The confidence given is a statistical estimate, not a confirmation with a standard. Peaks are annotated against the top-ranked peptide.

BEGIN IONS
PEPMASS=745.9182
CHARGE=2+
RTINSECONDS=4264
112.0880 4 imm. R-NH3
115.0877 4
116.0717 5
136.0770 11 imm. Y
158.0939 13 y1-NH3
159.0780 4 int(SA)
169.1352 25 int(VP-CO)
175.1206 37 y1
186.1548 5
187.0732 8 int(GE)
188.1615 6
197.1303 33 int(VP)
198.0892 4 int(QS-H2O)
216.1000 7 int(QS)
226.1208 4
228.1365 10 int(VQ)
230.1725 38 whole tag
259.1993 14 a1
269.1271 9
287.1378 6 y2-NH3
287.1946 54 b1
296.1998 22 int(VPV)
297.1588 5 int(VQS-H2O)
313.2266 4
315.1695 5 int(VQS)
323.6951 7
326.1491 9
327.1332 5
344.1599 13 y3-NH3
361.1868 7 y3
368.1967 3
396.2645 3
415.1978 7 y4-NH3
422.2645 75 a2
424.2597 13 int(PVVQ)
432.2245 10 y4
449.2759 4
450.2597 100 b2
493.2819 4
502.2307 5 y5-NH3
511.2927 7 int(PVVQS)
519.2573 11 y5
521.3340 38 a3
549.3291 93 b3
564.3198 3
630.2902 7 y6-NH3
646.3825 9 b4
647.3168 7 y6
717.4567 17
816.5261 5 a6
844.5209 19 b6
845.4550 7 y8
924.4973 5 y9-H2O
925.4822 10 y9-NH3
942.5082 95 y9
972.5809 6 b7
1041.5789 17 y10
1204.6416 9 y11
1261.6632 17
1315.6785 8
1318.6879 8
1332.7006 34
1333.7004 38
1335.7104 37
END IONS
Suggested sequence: (+229.16)-GYVPVVQSAGER 0.99
Modifications: a TMT 6/10/11-plex tag on the N-terminus | Theoretical neutral mass: 1489.8092 Da | Explained intensity: 79% | Backbone bonds with an ion: 9 of 11 | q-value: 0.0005 | From protein: Extracellular solute-binding protein family 1 (Dhaf_2627, B8FVE4) | Organism: Desulfitobacterium hafniense | Observed mass: 1489.822 Da | Peptide ends: one end was not made by the enzyme

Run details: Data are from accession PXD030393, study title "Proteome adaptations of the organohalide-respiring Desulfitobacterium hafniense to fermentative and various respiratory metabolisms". The biological source of the sample is Desulfitobacterium hafniense DCB-2. Experimental condition: strain: DCB-2; material: cells; extract: OFF-Gel peptide fraction; fraction: 07. Digested with trypsin. Setup: Orbitrap Fusion Lumos, HCD.